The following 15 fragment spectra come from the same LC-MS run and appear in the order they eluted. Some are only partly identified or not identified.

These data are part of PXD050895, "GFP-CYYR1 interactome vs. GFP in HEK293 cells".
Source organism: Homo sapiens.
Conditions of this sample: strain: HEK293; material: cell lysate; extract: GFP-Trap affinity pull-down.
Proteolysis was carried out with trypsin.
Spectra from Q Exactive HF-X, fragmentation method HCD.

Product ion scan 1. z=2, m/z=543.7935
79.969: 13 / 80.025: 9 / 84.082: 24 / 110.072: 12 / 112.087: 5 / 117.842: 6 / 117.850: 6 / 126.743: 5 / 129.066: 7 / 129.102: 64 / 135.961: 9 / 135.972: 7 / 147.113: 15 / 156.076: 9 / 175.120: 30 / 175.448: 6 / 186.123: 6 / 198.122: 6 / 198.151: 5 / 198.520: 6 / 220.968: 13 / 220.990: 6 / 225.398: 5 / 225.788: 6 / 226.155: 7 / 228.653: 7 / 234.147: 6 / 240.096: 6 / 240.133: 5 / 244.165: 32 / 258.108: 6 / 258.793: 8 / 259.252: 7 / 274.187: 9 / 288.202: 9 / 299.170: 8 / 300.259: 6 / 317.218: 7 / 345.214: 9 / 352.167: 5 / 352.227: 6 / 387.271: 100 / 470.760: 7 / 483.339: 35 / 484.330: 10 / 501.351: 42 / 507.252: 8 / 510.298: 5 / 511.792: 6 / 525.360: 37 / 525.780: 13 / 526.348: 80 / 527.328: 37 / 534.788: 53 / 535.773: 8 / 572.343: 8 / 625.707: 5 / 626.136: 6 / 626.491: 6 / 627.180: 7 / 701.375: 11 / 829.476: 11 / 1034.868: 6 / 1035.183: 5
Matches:
#1 EQKEVQTPK, probability 0.99
Formula: C46H79N13O17
Share of listed intensity explained: 27%
Observed mass: 1085.572 Da
Residues the ladder does not order: E1-Q2, V5-Q6
Ions assigned:
- y1-H2O, 129.102
- prec-H2O 2+, 534.788
- y2, 244.165
- imm. K-NH3, 84.082
- y1, 147.113
- y6, 701.375
- y7, 829.476
- y3, 345.214
- y5, 572.343
- y2-H2O, 226.155
- y8-NH3 2+, 470.760
- b2-H2O, 240.096
- b2, 258.108

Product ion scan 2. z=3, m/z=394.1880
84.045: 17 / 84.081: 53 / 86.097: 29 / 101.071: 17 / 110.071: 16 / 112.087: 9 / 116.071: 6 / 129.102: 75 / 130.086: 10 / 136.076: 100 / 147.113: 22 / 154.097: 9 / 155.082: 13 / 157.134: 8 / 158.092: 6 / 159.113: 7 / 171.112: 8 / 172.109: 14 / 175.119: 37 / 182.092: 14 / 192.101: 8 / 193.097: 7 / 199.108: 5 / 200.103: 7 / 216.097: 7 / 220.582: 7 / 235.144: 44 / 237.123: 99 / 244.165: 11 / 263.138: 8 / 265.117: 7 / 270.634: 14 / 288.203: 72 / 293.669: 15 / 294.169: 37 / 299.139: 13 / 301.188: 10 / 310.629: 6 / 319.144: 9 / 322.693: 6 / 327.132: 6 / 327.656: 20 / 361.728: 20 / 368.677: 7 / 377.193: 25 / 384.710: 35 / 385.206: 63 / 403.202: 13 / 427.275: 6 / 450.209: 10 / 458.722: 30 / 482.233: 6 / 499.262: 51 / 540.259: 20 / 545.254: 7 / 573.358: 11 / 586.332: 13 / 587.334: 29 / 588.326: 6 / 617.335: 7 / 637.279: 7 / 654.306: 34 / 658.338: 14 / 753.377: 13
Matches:
#1 TYYVNHNNR, probability 0.99
Formula: C51H73N17O16
Share of listed intensity explained: 36%
Observed mass: 1179.542 Da
Residues the ladder does not order: T1-Y2
Ions assigned:
- imm. Y, 136.076
- a2, 237.123
- y1, 175.119
- y5, 654.306
- y7 2+, 458.722
- y6 2+, 377.193
- y5 2+, 327.656
- y4, 540.259
- imm. H, 110.071
- y4 2+, 270.634
- y3, 403.202
- y6, 753.377
- y7-NH3 2+, 450.209
- imm. R-NH3, 112.087
- y5-NH3 2+, 319.144
- y5-NH3, 637.279
- b2, 265.117
- y6-NH3 2+, 368.677
- y1-NH3, 158.092

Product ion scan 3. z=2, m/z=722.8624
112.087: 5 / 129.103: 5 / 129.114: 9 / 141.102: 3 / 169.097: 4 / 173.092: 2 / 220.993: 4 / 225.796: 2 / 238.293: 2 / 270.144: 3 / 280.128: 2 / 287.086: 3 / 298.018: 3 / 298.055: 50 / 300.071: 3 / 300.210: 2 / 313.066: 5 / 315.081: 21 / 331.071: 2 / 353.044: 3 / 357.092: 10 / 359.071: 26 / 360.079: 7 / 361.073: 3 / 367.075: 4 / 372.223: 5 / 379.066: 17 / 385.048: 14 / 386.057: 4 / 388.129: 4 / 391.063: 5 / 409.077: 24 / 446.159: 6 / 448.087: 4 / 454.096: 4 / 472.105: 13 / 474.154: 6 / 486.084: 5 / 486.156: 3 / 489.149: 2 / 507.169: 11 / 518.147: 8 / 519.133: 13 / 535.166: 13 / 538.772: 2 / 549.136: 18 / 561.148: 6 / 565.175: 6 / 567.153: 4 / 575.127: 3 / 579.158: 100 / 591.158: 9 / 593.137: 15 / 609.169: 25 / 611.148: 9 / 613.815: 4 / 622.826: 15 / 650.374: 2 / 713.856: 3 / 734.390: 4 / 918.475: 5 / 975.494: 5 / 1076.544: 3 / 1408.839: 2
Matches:
#1 EAPATGPSPQHPQK, probability 0.90
Formula: C62H97N19O21
Share of listed intensity explained: 10%
Observed mass: 1443.710 Da
Residues the ladder does not order: E1-A2, P3-A4, P7-S8, P9-H11, P12-K14
Ions assigned:
- y12 2+, 622.826
- y9, 975.494
- y8, 918.475
- y1-H2O, 129.103
- y3, 372.223
- y12-H2O 2+, 613.815
- y6, 734.390
- a3, 270.144
- y10, 1076.544
- prec-H2O 2+, 713.856
- y10 2+, 538.772
- b3-H2O, 280.128
- a2, 173.092

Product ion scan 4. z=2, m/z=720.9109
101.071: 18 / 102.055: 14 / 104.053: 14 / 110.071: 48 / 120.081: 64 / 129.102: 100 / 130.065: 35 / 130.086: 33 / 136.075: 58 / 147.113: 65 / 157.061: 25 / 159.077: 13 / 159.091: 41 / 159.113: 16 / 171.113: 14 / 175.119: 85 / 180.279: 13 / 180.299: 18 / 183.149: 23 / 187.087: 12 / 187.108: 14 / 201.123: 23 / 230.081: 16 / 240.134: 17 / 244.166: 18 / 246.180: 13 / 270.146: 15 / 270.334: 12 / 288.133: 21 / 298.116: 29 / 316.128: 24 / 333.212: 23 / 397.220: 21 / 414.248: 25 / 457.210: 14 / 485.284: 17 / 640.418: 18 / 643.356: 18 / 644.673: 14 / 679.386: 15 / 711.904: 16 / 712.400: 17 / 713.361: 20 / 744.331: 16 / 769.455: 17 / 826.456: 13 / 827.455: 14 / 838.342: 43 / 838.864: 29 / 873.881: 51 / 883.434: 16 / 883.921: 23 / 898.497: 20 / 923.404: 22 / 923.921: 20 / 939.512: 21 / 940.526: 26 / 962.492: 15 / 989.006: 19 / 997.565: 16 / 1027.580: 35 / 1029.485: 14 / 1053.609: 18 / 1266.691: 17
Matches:
#1 SSIRVEEIIPAAR, probability 0.99
Formula: C62H109N19O20
Share of listed intensity explained: 22%
Observed mass: 1439.807 Da
Residues the ladder does not order: S1-R4, P10-A12
Ions assigned:
- y1, 175.119
- b9, 1027.580
- b2-H2O, 157.061
- y4, 414.248
- y4-NH3, 397.220
- y8, 898.497
- y6, 640.418
- internal PAA, 240.134
- y7, 769.455
- b12, 1266.691
- prec-NH3 2+, 712.400
- y9, 997.565
- prec-H2O 2+, 711.904
- b3-H2O, 270.146
- imm. E, 102.055

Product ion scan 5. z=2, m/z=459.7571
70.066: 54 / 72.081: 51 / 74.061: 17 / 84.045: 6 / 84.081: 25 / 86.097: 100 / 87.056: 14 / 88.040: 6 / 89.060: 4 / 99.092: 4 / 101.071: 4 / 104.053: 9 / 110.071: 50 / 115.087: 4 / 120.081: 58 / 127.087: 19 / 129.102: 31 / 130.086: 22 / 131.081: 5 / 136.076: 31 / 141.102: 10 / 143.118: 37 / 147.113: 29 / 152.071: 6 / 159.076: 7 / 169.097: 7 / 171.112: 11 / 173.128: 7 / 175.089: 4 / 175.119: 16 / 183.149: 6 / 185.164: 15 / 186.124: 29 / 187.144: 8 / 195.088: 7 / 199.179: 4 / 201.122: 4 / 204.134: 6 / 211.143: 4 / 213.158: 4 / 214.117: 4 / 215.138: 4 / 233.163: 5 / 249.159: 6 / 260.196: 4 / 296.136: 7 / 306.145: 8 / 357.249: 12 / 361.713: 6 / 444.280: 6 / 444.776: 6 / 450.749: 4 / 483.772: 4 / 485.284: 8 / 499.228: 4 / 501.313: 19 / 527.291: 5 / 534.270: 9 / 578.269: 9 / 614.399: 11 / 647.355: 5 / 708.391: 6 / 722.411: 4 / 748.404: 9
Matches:
#1 GLTLNCLGK, probability 0.99
Formula: C39H71N11O12S
Share of listed intensity explained: 39%
Observed mass: 917.500 Da
Residues the ladder does not order: G1-L2, N5-L7
Ions assigned:
- imm. L/I, 86.097
- a2, 143.118
- y1-H2O, 129.102
- y2-H2O, 186.124
- y1, 147.113
- imm. K-NH3, 84.081
- y1-NH3, 130.086
- imm. T, 74.061
- imm. N, 87.056
- b2, 171.112
- y5, 534.270
- y7, 748.404
- y2, 204.134
- y6, 647.355
- prec-H2O 2+, 450.749

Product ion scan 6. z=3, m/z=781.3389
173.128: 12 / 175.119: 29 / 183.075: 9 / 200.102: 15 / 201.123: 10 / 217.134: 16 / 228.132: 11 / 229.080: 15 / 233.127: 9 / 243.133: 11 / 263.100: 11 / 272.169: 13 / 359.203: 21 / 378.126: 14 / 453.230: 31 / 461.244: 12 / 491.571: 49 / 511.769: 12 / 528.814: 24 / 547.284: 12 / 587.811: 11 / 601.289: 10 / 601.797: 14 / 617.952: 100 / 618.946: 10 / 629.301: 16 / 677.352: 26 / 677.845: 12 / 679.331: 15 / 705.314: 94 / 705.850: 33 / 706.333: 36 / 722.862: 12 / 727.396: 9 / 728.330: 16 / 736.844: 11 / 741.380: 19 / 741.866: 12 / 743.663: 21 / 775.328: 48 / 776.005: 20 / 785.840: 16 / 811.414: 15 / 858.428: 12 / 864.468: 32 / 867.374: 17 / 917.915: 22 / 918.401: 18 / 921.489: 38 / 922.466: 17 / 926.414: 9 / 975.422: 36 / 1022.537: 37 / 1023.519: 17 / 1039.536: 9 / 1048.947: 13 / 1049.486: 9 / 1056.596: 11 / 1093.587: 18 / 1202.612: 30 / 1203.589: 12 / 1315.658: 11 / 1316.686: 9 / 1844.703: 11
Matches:
#1 [+42.0106]-ADFDTYDDRAYSSFGGGRGSR, probability 0.90
Formula: C99H140N30O37
Share of listed intensity explained: 29%
Observed mass: 2340.995 Da
Residues the ladder does not order: A1-D2, F3-D4, T5-D7, A10-S20
Ions assigned:
- y19 3+, 705.314
- prec-H2O 3+, 775.328
- y18-NH3 2+, 975.422
- y1, 175.119
- y17-NH3 2+, 917.915
- y16-NH3 2+, 867.374
- y14-NH3 2+, 728.330
- y15-NH3 2+, 785.840
- y7-NH3, 629.301
- b2, 229.080
- y13 2+, 679.331
- internal DFD, 378.126
- y19-NH3 2+, 1048.947
- y14 2+, 736.844
- y12 2+, 601.289
- y17 2+, 926.414

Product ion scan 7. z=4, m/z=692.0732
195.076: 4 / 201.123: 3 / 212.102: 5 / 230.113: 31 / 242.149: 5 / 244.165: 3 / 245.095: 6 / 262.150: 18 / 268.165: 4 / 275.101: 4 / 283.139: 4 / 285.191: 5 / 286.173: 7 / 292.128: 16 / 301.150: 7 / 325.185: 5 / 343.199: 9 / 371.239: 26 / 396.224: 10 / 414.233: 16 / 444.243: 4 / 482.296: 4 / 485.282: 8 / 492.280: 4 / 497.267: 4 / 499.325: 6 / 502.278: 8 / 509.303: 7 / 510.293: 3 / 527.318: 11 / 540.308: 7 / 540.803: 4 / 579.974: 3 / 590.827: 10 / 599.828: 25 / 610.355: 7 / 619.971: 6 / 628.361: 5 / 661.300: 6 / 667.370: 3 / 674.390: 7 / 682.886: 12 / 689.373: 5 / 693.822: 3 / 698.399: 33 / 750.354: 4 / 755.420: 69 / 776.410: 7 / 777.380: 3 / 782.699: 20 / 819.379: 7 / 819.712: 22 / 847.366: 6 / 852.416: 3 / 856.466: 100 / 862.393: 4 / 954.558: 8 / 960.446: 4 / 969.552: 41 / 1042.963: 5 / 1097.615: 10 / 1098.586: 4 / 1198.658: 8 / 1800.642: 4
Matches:
#1 YQQPFEDFRISQEHLADHFDSR, probability 0.90
Formula: C123H173N35O39
Share of listed intensity explained: 13%
Observed mass: 2764.264 Da
Residues the ladder does not order: Y1-Q2, F5-D7, F8-H14, A16-D17, H18-D20, S21-R22
Ions assigned:
- y19 3+, 782.699
- y2, 262.150
- b2, 292.128
- y7, 847.366
- y5, 661.300
- y15 3+, 619.971
- y17-NH3 2+, 1042.963
- b2-NH3, 275.101
- y18 3+, 750.354
- y8, 960.446
Apparently also in the isolation window: LATQLTGPVMPVR/2 at m/z 691.89, with b3 286.173, y3 371.239, b4 414.233, y4 502.278, b5 527.318, b6 628.361, y6 698.399, y7 755.420, y8 856.466, y9 969.552, y10 1097.615, y11 1198.658

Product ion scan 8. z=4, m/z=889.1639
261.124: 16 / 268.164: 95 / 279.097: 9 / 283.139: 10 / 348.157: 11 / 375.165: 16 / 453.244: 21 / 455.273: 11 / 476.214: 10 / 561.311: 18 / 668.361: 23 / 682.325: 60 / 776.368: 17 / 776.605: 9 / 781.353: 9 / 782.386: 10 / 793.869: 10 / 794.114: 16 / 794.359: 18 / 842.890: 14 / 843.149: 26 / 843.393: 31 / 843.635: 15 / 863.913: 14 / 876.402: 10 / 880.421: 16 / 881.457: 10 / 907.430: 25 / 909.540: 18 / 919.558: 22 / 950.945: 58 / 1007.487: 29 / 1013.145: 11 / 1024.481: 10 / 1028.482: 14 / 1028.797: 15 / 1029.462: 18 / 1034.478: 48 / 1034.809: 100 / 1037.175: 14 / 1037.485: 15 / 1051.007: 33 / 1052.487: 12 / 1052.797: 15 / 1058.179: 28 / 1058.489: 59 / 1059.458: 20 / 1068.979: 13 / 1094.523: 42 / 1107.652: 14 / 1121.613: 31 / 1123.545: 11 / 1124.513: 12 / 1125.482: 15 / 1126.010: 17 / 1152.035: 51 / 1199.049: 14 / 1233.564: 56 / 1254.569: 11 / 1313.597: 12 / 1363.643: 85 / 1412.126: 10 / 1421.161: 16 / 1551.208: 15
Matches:
#1 GQPVAPYNTTQFLM[+15.9949]DDHDQEEPDLKTGLYSK, probability 0.90
Formula: C155H233N39O55S
Share of listed intensity explained: 26%
Observed mass: 3552.626 Da
Residues the ladder does not order: G1-Q2, V4-A5, P6-Y7, N8-T9, T10-Q11, F12-L13, M14-D16, H17-E21, P22-D23, L24-K25, T26-K31
Ions assigned:
- y26 3+ isotope, 1034.809
- y26 3+, 1034.478
- y10, 1121.613
- y6, 668.361
- b5, 453.244
- y10 2+, 561.311
- y8, 909.540
- y15 2+, 880.421
- y24 2+, 1421.161
- y26 2+, 1551.208
- y20 2+, 1199.049
- y18 2+, 1068.979
- y22 2+, 1313.597
- y29 3+, 1123.545
- y21-NH3 2+, 1254.569
- y8 2+, 455.273
- y24-H2O 2+, 1412.126
- b3, 283.139

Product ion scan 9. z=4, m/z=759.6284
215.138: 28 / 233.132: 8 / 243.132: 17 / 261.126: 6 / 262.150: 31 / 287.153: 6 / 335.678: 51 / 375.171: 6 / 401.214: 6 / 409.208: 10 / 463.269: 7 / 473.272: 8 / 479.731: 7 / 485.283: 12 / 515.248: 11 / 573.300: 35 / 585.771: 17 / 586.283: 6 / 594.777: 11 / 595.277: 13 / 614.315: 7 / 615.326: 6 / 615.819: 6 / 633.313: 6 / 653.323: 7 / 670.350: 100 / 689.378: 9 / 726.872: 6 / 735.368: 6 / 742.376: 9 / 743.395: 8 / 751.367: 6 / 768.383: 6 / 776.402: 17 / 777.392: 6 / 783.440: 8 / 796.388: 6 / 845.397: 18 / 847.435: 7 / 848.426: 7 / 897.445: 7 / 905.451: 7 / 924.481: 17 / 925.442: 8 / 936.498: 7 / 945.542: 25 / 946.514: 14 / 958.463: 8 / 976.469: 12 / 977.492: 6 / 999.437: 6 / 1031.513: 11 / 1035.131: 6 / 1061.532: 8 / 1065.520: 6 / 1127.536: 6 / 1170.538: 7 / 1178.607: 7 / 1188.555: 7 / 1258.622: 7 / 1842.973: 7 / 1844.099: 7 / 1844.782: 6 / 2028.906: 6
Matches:
#1 ELLSMHHQPDPALTKEFDYLPPVDSR, probability 0.90
Formula: C136H207N35O42S
Share of listed intensity explained: 58%
Observed mass: 3034.484 Da
Residues the ladder does not order: E1-L2, L3-Q8, P9-D10, P11-L13, T14-F17, P22-D24, S25-R26
Ions assigned:
- y6, 670.350
- y6 2+, 335.678
- y5, 573.300
- y2, 262.150
- a2, 215.138
- b2, 243.132
- b10-H2O 2+, 585.771
- y16 2+, 924.481
- y8, 946.514
- b10 2+ isotope, 595.277
- b8, 976.469
- b10 2+, 594.777
- internal PPVD, 409.208
- y9, 1061.532
- b8-H2O, 958.463
- y7, 783.440
- b24 3+, 925.442
- y6-NH3, 653.323
- b10, 1188.555
- b16-H2O 2+, 905.451
- b10-H2O, 1170.538
- b8-H2O 2+, 479.731
- y5 2+, 287.153
- b13 2+, 735.368

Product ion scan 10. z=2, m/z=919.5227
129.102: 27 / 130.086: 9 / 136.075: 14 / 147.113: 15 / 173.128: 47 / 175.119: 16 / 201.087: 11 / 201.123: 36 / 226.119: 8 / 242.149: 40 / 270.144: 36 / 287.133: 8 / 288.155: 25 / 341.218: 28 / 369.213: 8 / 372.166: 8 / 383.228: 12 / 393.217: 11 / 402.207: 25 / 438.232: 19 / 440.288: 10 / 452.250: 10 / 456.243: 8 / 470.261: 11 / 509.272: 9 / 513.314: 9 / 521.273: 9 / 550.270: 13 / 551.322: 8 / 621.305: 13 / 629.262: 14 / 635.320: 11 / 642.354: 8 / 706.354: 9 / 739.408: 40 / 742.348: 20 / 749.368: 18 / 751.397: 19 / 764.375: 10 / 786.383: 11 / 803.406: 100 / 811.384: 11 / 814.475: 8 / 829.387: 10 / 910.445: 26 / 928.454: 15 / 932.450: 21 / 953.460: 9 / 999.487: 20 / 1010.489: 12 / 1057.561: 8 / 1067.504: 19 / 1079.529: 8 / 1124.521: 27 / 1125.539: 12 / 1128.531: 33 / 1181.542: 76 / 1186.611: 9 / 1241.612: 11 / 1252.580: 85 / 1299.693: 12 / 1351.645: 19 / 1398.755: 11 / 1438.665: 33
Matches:
#1 IQVVVLENEGLQQQLK, probability 0.90
Formula: C81H140N22O26
Share of listed intensity explained: 14%
Observed mass: 1837.031 Da
Residues the ladder does not order: I1-Q2, N8-E9, G10-L15
Ions assigned:
- b2, 242.149
- b3, 341.218
- y1-H2O, 129.102
- y1, 147.113
- y11, 1299.693
- y12, 1398.755
- b4, 440.288
- y10, 1186.611
- y1-NH3, 130.086
- y9, 1057.561
- y7, 814.475
Apparently also in the isolation window: SISISVAGGGGGFGAAGGFGGR/2 at m/z 919.96, with y1 175.119, b2 201.123, b3 288.155, y6 550.270, y7 621.305, y9 749.368, y11 953.460, y13 1067.504, y14 1124.521, y15 1181.542, y16 1252.580, y17 1351.645

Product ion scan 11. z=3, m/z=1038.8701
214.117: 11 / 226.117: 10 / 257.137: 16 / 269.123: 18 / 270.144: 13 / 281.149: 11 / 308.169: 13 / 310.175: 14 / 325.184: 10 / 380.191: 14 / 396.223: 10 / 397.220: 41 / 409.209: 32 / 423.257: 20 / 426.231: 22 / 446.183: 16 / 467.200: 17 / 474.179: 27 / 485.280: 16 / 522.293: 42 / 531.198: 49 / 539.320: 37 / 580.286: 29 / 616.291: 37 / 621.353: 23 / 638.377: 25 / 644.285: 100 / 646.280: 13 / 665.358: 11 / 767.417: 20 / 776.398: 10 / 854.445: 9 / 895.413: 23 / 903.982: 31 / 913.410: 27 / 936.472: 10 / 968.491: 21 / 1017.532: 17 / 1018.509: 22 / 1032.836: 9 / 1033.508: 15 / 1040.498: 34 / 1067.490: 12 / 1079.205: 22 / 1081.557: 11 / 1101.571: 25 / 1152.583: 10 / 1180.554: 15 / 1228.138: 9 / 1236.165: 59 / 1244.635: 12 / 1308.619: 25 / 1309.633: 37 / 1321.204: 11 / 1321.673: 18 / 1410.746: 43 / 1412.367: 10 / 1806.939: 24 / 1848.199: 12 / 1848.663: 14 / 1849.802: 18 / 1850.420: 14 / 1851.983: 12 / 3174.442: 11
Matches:
#1 [+42.0106]-M[+15.9949]FHGIPATPGIGAPGNKPELYEEVKLYK, probability 0.90
Formula: C144H220N34O41S
Share of listed intensity explained: 58%
Observed mass: 3113.588 Da
Residues the ladder does not order: M1-H3, P6-T8, P9-G10, G12-A13, P14-K17, P18-K25, Y27-K28
Ions assigned:
- b5, 644.285
- y23 2+, 1236.165
- b4, 531.198
- y11, 1410.746
- internal PGNK, 397.220
- a5, 616.291
- b13 isotope, 1309.633
- y15 2+, 903.982
- b5-CH4SO, 580.286
- b8, 913.410
- b3, 474.179
- b13, 1308.619
- y20 2+, 1101.571
- y15, 1806.939
- b8-H2O, 895.413
- y3, 423.257
- internal PGN, 269.123
- b4-CH4SO, 467.200
- prec-CH4SO 3+, 1017.532
- a3, 446.183
- b11, 1180.554
- y2, 310.175
- internal HGI, 308.169
- internal PAT, 270.144
- b13-CH4SO, 1244.635
- b10, 1067.490
- y25 2+, 1321.204
- internal PGIGA, 396.223
- internal GAP, 226.117
- internal PGIG, 325.184
- a11, 1152.583

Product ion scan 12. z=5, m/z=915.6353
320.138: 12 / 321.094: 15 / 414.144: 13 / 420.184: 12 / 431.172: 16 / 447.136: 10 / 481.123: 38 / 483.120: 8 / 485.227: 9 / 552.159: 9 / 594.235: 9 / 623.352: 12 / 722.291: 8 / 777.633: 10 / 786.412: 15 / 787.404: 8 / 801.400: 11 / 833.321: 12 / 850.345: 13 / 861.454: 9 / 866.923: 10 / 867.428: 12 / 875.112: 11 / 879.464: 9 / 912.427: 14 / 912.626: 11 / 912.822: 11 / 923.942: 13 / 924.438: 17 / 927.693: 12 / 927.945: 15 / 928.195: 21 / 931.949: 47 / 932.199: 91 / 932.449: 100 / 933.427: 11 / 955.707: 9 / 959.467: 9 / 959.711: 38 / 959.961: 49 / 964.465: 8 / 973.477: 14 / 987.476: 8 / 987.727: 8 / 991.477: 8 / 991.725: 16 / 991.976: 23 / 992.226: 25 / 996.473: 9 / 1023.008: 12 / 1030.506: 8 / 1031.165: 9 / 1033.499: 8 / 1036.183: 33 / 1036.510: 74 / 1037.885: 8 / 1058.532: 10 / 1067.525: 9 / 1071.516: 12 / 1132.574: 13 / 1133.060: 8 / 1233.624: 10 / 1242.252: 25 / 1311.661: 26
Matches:
#1 MNGQYQQPTDSLNNDNKYSLFAVVNHQGTLESGHYTSFIR, probability 0.90
Formula: C199H297N57O66S
Share of listed intensity explained: 20%
Observed mass: 4573.140 Da
Residues the ladder does not order: M1-Q4, P8-F21, H26-E31, S32-H34, T36-R40
Ions assigned:
- y33 3+, 1242.252
- y16 2+ isotope, 924.438
- b4, 431.172
- y6, 786.412
- y17 2+, 973.477
- b7, 850.345
- y16 2+, 923.942
- b4-NH3, 414.144
- y5, 623.352
- y15 2+ isotope, 867.428
- b7-NH3, 833.321
- y18 2+, 1023.008
- y19 2+, 1058.532
- y15 2+, 866.923
- b5, 594.235
- y9, 1067.525
- b6, 722.291
- y17-H2O 2+, 964.465

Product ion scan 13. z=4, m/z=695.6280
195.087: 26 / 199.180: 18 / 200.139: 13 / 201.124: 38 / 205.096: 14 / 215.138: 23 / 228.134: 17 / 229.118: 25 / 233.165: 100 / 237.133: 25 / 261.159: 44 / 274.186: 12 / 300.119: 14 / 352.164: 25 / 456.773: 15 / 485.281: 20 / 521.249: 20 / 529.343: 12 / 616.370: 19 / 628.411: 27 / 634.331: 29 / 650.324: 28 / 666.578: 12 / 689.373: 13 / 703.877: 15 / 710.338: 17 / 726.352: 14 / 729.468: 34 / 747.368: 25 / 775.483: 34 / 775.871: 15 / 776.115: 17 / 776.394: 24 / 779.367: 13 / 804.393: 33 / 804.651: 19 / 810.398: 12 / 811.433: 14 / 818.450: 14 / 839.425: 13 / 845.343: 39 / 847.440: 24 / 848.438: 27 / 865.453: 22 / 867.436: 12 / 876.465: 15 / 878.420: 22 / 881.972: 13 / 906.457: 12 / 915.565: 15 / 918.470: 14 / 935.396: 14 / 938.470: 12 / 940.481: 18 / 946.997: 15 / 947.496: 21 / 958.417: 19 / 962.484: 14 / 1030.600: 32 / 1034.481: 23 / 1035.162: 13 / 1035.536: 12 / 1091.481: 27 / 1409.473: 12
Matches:
#1 NLVAHGQAFSKPILDLGAEALIM[+15.9949]QAR, probability 0.60
Observed mass: 2778.483 Da
Ions assigned:
- y5, 634.331
- y8, 947.496
- y4, 521.249
- b2, 228.134
- y7, 818.450
- a2, 200.139
- b9, 938.470

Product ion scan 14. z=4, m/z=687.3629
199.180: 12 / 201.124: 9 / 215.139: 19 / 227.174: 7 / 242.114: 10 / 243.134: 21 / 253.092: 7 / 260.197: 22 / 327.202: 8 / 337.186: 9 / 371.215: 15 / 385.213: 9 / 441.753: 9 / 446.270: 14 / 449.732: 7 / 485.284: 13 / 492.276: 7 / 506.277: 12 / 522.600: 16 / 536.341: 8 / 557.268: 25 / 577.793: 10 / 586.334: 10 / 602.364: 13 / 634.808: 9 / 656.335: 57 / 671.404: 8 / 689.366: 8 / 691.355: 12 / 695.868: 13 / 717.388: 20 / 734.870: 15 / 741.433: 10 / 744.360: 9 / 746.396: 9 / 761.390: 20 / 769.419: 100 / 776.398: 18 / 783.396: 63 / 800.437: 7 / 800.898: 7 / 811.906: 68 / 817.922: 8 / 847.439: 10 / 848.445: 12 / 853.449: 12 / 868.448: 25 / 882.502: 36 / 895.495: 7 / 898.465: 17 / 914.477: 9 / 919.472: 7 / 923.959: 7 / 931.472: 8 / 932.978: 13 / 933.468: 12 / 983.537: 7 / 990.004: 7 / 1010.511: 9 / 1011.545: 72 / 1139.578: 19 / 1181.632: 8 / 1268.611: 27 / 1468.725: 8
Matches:
#1 LGRDDVLLELGPSIEEDCQKYILK, probability 0.99
Formula: C121H200N30O40S
Share of listed intensity explained: 65%
Observed mass: 2745.422 Da
Residues the ladder does not order: L1-D5, E16-K20, Y21-I22, L23-K24
Ions assigned:
- b7, 769.419
- b9, 1011.545
- y14 2+, 811.906
- y13 2+, 783.396
- b6, 656.335
- b8, 882.502
- y10, 1268.611
- b5, 557.268
- y15 2+, 868.448
- y2, 260.197
- internal LE, 243.134
- y9, 1139.578
- internal LE-CO, 215.139
- y13 3+, 522.600
- y12 2+, 734.870
- y16 2+, 932.978
- internal LL-CO, 199.180
- y11 2+, 691.355
- b9 2+, 506.277
- internal GPS, 242.114
- internal SI, 201.124
- b7 2+, 385.213
- y10 2+, 634.808
- b8 2+, 441.753
- y12, 1468.725
- y4, 536.341
- internal LL, 227.174
- y16-H2O 2+, 923.959

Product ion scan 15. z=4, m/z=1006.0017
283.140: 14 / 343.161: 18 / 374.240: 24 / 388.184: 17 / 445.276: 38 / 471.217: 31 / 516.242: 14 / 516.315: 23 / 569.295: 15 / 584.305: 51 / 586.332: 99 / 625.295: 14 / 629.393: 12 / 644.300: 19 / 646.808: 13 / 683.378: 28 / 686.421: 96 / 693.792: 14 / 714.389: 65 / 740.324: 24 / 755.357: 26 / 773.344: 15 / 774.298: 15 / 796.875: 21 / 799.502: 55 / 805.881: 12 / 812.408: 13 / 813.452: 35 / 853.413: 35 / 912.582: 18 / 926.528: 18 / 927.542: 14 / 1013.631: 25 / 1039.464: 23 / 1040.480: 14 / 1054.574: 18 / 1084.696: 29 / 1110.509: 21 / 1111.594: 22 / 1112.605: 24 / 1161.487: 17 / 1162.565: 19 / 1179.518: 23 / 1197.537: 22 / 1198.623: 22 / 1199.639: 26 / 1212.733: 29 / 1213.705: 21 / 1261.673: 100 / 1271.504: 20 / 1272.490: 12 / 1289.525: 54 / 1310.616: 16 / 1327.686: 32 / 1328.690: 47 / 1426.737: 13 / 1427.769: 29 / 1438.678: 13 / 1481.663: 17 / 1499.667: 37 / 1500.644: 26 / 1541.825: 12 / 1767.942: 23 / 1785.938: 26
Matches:
#1 ASQTQQEDSGEQPLPPTSNQDLGEASLQATLLGLAALNK, probability 0.90
Formula: C169H278N48O65
Share of listed intensity explained: 39%
Observed mass: 4019.978 Da
Residues the ladder does not order: A1-T4, D8-Q12, P13-L14, P15-L27, Q28-A29, L37-K39
Ions assigned:
- y25 2+, 1261.673
- y7, 686.421
- y8, 799.502
- b12, 1289.525
- y4, 445.276
- b14, 1499.667
- internal NQDL, 471.217
- y12, 1212.733
- y10, 1013.631
- y3, 374.240
- y5, 516.315
- b12-H2O, 1271.504
- b6, 644.300
- y9, 912.582
- b4, 388.184
- b14-H2O, 1481.663
- b7, 773.344
- b5, 516.242
- internal PPTSNQ, 625.295
- y6, 629.393
- b12-NH3, 1272.490